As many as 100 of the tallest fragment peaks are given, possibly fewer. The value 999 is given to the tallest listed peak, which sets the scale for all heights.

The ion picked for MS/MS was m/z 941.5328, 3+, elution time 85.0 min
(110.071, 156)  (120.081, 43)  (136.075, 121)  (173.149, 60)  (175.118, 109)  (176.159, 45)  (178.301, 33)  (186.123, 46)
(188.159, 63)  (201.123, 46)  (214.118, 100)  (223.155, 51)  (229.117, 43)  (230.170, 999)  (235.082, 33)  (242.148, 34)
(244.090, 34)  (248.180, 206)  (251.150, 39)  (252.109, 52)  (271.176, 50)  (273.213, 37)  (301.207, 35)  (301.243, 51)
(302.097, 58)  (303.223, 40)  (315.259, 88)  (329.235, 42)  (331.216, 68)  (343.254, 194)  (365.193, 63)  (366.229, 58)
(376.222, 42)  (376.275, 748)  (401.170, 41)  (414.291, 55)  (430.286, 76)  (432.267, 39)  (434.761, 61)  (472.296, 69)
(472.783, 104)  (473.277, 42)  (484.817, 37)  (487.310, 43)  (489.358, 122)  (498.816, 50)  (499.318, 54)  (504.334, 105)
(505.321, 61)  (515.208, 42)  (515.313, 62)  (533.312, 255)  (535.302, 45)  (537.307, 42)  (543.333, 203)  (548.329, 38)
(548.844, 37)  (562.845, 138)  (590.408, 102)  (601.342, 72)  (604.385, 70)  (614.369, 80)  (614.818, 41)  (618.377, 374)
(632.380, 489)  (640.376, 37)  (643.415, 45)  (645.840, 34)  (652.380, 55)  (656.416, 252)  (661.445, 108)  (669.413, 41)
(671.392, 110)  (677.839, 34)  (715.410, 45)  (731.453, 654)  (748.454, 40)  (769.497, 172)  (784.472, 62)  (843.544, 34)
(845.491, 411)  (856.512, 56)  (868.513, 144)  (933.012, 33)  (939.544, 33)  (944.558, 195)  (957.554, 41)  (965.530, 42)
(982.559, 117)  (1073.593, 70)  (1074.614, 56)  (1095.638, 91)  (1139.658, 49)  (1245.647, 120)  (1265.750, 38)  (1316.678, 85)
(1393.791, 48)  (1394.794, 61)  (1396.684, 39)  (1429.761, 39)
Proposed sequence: (tmt)-TTTVVNVEGDALGAGILNHLNQK(tmt), probability 99%
PTMs: a TMT 6/10/11-plex tag on the N-terminus and a TMT 6/10/11-plex tag on K23; Formula: C117[13C]8H210N32[15N]2O39; Calculated monoisotopic mass: 2821.5704 Da; Precursor error: +2.2 ppm; Matched intensity: 62%; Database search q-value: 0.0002; Source protein: Neutral amino acid transporter A (Slc1a4, O35874); Location: 458-480; Organism: Mus musculus; Precursor neutral mass: 2821.577 Da; Stretches of unproven order: G9-D10, G13-A14, G15-I16
Fragment matches: imm H (110.07) | int VN-28 (186.12) | int TV (201.12) | int VN (214.12) | int HL-28 (223.16) | int VE (229.12) | intact tag (230.17) | int ALG (242.15) | int GDA (244.09) | int HL (251.15) | int NH (252.11) | int EGD (302.10) | a1 (303.22) | b1 (331.22) | int LNH (365.19) | y4(2+) (366.23) | y1 (376.28) | b2 (432.27) | y5(2+) (434.76) | y2-17 (487.31) | y2 (504.33) | a3 (505.32) | b3 (533.31) | y7(2+) (548.33) | y3-17 (601.34) | a4 (604.39) | b4-18 (614.37) | y3 (618.38) | b4 (632.38) | b5 (731.45) | b6 (845.49) | y5 (868.51) | b7 (944.56) | y6-17 (965.53) | y6 (982.56) | b8 (1073.59) | y7 (1095.64) | b10 (1245.65) | y9 (1265.75) | b11 (1316.68) | y11 (1393.79) | y11+i (1394.79) | b12 (1429.76)

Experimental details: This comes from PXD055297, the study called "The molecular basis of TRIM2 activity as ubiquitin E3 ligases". Species listed for the study: Homo sapiens and Mus musculus. Recorded for this sample: method: TMT isobaric labelling, high pH reversed-phase fractionation, nanoLC-MS/MS DDA; fraction: fraction 3. Digestion: trypsin. Fragmentation method: HCD.